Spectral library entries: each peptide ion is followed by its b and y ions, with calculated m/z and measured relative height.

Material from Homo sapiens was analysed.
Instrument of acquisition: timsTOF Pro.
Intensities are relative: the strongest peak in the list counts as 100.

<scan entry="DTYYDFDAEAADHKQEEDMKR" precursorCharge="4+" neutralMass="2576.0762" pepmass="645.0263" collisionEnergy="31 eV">
<mz>380.145 434.254 549.281 600.793 658.307 678.324 693.825 729.344 793.865 807.367 829.384 886.897 935.425 1017.945 1063.520 1099.476 1200.579</mz>
<intensity>48 17 18 37 7 41 25 48 54 41 100 27 39 60 5 21 28</intensity>
<assignment>"b3" "y3" "y4" "y9++" "y10++" "y5" "y11++" "y12++" "y13++" "y6" "y14++" "y15++" "y7" "y17++" "y8" "y18++" "y9"</assignment>
</scan>

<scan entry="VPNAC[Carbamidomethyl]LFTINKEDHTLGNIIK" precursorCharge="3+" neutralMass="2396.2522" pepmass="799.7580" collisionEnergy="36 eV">
<mz>260.197 373.281 382.208 448.272 487.324 505.785 542.239 544.345 634.354 655.323 657.429 691.375 747.917 751.869 758.477 802.392 820.398 870.922 871.975 895.536 903.439 928.517 1008.533 1010.563 1044.051 1101.073 1126.081 1139.605 1149.599</mz>
<intensity>49 41 54 100 48 38 68 70 15 35 7 53 75 58 33 22 68 25 56 38 31 36 48 16 74 48 56 41 57</intensity>
<assignment>"y2" "y3" "b4" "y8++" "y4" "y9++" "b5" "y5" "y11++" "b6" "y6" "y12++" "y13++" "b13++" "y7" "b7" "b14++" "b15++" "y15++" "y8" "b8" "y16++" "y17++" "y9" "y18++" "y19++" "b20++" "y10" "y20++"</assignment>
</scan>

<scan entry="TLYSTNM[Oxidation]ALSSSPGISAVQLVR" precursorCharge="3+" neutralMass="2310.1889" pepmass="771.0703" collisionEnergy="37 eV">
<mz>387.271 465.234 515.330 520.317 614.398 680.325 685.436 772.468 827.360 942.573 1011.482 1039.626 1098.514 1300.722</mz>
<intensity>9 54 90 100 52 64 51 58 81 30 39 8 67 35</intensity>
<assignment>"y3" "b4" "y4" "y10++" "y5" "b6" "y6" "y7" "b7" "y9" "b9" "y10" "b10" "y13"</assignment>
</scan>

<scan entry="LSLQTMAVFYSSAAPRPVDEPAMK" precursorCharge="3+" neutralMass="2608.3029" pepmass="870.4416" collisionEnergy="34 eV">
<mz>278.153 314.207 442.266 446.243 543.314 575.286 605.816 674.354 684.851 728.367 745.391 809.898 844.460 862.445 883.433 886.434 932.967 968.485 1034.005 1084.529 1166.586</mz>
<intensity>36 27 69 88 37 66 68 41 53 42 51 85 28 39 100 43 47 61 47 47 49</intensity>
<assignment>"y2" "b3" "b4" "y4" "b5" "y5" "y11++" "b6" "y13++" "y14++" "b7" "y15++" "b8" "b16++" "y16++" "y8" "y17++" "y18++" "y19++" "y20++" "b22++"</assignment>
</scan>

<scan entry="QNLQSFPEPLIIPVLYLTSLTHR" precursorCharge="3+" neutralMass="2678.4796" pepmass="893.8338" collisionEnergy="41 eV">
<mz>356.193 484.251 613.342 714.389 718.352 827.473 981.575 1267.668 1299.742</mz>
<intensity>48 76 86 55 100 42 69 39 55</intensity>
<assignment>"b3" "b4" "y5" "y6" "b6" "y7" "y17++" "b11" "y11"</assignment>
</scan>

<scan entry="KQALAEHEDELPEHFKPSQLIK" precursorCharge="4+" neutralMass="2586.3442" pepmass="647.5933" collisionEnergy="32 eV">
<mz>260.197 389.714 441.282 454.235 511.749 512.319 549.327 576.270 588.372 632.812 641.362 662.375 685.424 745.860 778.421 783.438 813.519 840.951 887.923 905.473 907.463 960.588 1074.042 1108.043 1151.533 1264.617</mz>
<intensity>59 86 61 100 59 43 70 31 52 43 64 36 52 50 43 43 21 54 47 53 57 62 64 74 19 30</intensity>
<assignment>"y2" "b7++" "b4" "b8++" "b9++" "b5" "y9++" "b10++" "y5" "b11++" "b6" "y11++" "y6" "b13++" "b7" "y13++" "y7" "y14++" "b15++" "y15++" "b8" "y8" "y18++" "b19++" "b10" "b11"</assignment>
</scan>

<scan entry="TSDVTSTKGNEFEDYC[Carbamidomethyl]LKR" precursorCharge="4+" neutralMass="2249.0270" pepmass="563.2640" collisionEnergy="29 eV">
<mz>303.214 304.114 370.200 416.298 427.713 492.234 565.769 576.329 630.290 715.822 739.392 779.870 820.405 830.393 854.419 873.909 924.433 983.461 1130.530</mz>
<intensity>64 66 95 100 75 67 32 56 68 72 44 32 48 94 33 85 53 45 42</intensity>
<assignment>"y2" "b3" "y5++" "y3" "y6++" "y7++" "y8++" "y4" "y9++" "y11++" "y5" "y12++" "b8" "y13++" "y6" "y14++" "y15++" "y7" "y8"</assignment>
</scan>

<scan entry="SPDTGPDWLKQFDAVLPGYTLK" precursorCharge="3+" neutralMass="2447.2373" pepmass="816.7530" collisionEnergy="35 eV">
<mz>260.197 361.245 401.167 458.188 524.308 581.329 613.296 670.268 676.366 678.382 686.830 740.414 744.344 779.862 791.466 796.956 829.396 856.347 885.938 889.996 890.535 934.465 947.509 961.572 969.431 996.035 1024.546 1044.507 1075.070 1076.599 1097.526 1132.583 1223.667 1225.585 1351.726</mz>
<intensity>35 39 42 59 73 40 13 95 34 100 62 62 50 55 67 36 62 52 57 46 40 36 37 46 46 61 52 28 83 38 27 48 52 31 21</intensity>
<assignment>"y2" "y3" "b4" "b5" "y4" "y5" "b11++" "b7" "y12++" "y6" "b12++" "y13++" "b13++" "b14++" "y7" "y14++" "b15++" "b8" "b16++" "y15++" "y8" "b17++" "y16++" "y9" "b9" "y17++" "y18++" "b19++" "y19++" "y10" "b10" "y20++" "y11" "b11" "y12"</assignment>
</scan>

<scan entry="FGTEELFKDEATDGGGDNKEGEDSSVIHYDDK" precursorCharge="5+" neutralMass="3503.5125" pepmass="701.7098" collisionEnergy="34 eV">
<mz>262.140 306.145 339.148 377.167 395.690 435.187 445.224 532.256 540.230 564.230 589.770 598.777 654.291 677.289 677.314 682.802 747.323 790.373 799.354 811.371 824.383 868.392 889.441 925.906 942.400 954.416 976.473 982.927 1011.438 1063.505 1068.951 1070.969 1099.480 1196.547 1267.584 1277.028 1307.575 1341.076 1493.639</mz>
<intensity>33 23 32 15 37 43 6 40 59 15 31 21 22 100 19 33 25 17 13 15 8 22 7 15 27 16 12 10 17 9 18 16 25 12 12 20 11 19 25</intensity>
<assignment>"y2" "b3" "y5++" "y3" "y6++" "b4" "y7++" "y9++" "y4" "b5" "y10++" "b10++" "y11++" "y5" "b6" "y12++" "y13++" "y6" "b15++" "y14++" "b7" "y15++" "y7" "y16++" "b18++" "y17++" "y8" "y18++" "y19++" "y9" "y20++" "b20++" "b21++" "b10" "b11" "y24++" "y11" "y25++" "y13"</assignment>
</scan>

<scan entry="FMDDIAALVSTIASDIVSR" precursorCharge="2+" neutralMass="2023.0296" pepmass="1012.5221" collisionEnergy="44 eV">
<mz>509.170 676.362 693.291 747.400 877.412 961.531 1048.563</mz>
<intensity>63 20 100 88 41 55 32</intensity>
<assignment>"b4" "y6" "b6" "y7" "b8" "y9" "y10"</assignment>
</scan>